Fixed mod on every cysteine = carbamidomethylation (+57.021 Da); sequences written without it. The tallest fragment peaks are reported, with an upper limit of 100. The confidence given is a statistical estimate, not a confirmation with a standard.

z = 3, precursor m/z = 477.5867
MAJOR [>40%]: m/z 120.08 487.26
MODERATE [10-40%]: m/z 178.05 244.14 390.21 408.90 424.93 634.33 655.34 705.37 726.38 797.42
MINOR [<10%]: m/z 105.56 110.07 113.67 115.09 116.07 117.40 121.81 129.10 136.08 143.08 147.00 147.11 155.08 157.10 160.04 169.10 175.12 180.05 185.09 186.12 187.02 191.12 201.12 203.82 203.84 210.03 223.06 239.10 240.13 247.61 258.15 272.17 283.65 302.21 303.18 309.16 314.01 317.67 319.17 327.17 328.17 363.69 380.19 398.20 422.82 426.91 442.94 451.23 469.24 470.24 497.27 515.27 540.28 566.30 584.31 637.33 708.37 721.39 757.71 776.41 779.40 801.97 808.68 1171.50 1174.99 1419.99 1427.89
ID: KEPAASAAAFPSQR (confidence 99%)
Modifications: none
Molecular formula: C62H99N19O20
Monoisotopic mass: 1429.7314 Da
Precursor error: +4.8 ppm
Explained intensity: 74%
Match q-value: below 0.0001
What each peak is: 115.09 (int. AA-28); 120.08 (imm F); 143.08 (int. AA); 157.10 (int. PS-28); 169.10 (b3-18^2); 175.12 (y1); 185.09 (int. PS); 240.13 (b2-18); 244.14 (y4^2); 258.15 (b2); 283.65 (b6-18^2); 303.18 (y2); 309.16 (y5-17^2); 317.67 (y5^2); 319.17 (b7-18^2); 327.17 (int. PAAS); 328.17 (b7^2); 363.69 (b8^2); 380.19 (y7-17^2); 390.21 (y3); 398.20 (int. PAASA); 469.24 (int. PAASAA); 470.24 (y4-17); 487.26 (y4); 497.27 (b5); 566.30 (b6-18); 584.31 (b6); 634.33 (y5); 637.33 (b7-18); 655.34 (b7); 705.37 (y6); 708.37 (b8-18); 726.38 (b8); 776.41 (y7); 779.40 (b9-18); 797.42 (b9)

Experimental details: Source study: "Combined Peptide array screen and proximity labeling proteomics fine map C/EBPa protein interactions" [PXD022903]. Sample organism: Homo sapiens. The sample: strain: NB4; material: cells; extract: neutravidin pulldown of biotinylated proteins; method: BioID, label-free DDA, Q Exactive HF-X. Proteins were digested with trypsin. The peptide ions were fragmented by HCD.